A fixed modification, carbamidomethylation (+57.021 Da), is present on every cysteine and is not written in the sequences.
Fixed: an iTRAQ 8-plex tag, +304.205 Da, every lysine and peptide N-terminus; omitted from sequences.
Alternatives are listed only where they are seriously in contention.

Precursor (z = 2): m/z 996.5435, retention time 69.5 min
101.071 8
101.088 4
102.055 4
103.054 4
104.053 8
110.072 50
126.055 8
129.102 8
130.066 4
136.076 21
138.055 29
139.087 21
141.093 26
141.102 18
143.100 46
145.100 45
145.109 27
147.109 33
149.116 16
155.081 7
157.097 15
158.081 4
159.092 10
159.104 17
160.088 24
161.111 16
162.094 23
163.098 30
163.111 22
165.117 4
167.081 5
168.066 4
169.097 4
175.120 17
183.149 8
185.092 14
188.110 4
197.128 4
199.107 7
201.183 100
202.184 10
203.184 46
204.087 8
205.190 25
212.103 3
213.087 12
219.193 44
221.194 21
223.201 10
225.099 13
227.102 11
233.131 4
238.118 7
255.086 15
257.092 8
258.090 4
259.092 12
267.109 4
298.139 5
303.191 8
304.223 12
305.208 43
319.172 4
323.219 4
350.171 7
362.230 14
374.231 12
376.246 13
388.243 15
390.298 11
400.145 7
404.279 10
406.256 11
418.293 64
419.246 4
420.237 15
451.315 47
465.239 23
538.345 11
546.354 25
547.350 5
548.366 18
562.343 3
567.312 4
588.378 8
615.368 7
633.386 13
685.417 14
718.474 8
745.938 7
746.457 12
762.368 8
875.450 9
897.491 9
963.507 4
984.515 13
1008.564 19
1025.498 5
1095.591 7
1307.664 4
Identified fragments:
451.315	y1
538.345	y2
685.417	y3
897.491	y5
984.515	y6
418.293	b1
546.354	b2
633.386	b3
746.457	b4
1008.564	b6
1095.591	b7
1307.664	b9
615.368	b3-H2O
390.298	a1
718.474	a4
101.071	imm(Q)
305.208	whole tag
Proposed sequence: LQSLFDSPDFSK
Est. probability: 99%
Calculated monoisotopic mass: 1991.0825 Da | Precursor error: -5.1 ppm | Intensity explained: 21% | Order not fixed by the main ion series: F5-D6, P8-D9

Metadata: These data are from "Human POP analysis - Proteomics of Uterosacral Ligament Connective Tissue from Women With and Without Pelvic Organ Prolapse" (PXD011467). Taxonomy: Homo sapiens. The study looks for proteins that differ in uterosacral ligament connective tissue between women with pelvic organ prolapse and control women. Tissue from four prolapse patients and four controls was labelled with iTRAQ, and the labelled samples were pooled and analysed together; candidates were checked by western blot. Sample details: material: uterosacral ligament connective tissue. The protein sample was treated with trypsin for digestion. The experiment used Q Exactive as its mass spectrometer.